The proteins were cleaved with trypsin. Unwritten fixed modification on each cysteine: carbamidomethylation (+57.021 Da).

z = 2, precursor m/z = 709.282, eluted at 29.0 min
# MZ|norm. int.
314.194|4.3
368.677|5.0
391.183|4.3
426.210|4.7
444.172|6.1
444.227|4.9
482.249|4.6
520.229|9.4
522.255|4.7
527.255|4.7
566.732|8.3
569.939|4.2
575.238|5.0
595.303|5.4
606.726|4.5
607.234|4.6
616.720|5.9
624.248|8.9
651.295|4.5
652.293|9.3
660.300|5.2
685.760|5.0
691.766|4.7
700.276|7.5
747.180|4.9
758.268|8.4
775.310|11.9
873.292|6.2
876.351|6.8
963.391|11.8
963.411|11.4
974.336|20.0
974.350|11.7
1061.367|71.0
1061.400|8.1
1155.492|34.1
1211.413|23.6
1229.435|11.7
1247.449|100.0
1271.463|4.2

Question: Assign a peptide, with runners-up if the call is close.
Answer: GLWSTDS(ph)AEEDK (prob. 99%)

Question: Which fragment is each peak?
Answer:
391.183 y3
426.210 b4-H2O
444.227 b4
520.229 y4
527.255 b5-H2O
575.238 y10-H3PO4^2
660.300 b6
700.276 p-H2O^2
758.268 y6
775.310 y7-H3PO4
873.292 y7
876.351 y8-H3PO4
963.391 y9-H3PO4
974.336 y8
1061.367 y9
1229.435 y10-H2O
1247.449 y10
1271.463 b11

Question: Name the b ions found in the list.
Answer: b4, b6 and b11.

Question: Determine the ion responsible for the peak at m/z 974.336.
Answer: For m/z 974.336, the assignment is y8: the last 8 residues (TDSAEEDK), charge 1+.